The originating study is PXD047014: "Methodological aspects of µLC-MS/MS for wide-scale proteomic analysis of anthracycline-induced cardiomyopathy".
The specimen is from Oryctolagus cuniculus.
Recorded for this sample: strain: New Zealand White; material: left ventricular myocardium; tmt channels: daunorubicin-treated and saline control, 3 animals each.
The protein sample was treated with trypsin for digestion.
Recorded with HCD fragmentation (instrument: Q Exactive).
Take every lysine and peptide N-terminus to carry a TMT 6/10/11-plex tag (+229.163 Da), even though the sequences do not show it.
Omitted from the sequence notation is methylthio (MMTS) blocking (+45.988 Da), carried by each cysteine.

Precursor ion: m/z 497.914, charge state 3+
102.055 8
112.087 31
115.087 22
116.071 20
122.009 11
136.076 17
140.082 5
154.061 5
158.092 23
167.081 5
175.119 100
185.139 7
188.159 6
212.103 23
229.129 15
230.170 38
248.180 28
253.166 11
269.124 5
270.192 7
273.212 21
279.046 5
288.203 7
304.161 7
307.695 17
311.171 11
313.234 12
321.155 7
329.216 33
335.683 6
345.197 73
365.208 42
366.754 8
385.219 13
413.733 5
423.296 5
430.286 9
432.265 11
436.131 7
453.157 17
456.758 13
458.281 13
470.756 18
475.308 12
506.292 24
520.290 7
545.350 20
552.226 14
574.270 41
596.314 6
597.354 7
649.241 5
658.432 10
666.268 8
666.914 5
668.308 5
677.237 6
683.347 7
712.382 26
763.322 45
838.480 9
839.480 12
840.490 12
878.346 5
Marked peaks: 175.119 -> y1; 304.161 -> y2; 453.157 -> y3; 552.226 -> y4; 666.268 -> y5; 763.322 -> y6; 878.346 -> y7; 574.270 -> y9^2; 345.197 -> b1; 458.281 -> b2; 307.695 -> b3^2; 365.208 -> b4^2; 413.733 -> b5^2; 470.756 -> b6^2; 520.290 -> b7^2; 158.092 -> y1-17; 436.131 -> y3-17; 649.241 -> y5-17; 597.354 -> b3-17; 712.382 -> b4-17; 430.286 -> a2; 212.103 -> int(PN); 270.192 -> int(IR); 279.046 -> int(CE); 311.171 -> int(PNV); 385.219 -> int(IRD); 102.055 -> imm. E; 112.087 -> imm. R-17; 230.170 -> whole tag
Plausible peptides: {"DIRDPNVCER": "very strong, 99%"}
Formula: C57[13C]4H103N18[15N]O20S2
Bond coverage: 9 of 9
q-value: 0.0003
Protein match: Laminin subunit beta 1 (LAMB1, G1T7X6)
Protein positions: 385-394
Taxon: Oryctolagus cuniculus
Observed mass: 1490.720 Da
Residues whose order the peaks leave open: none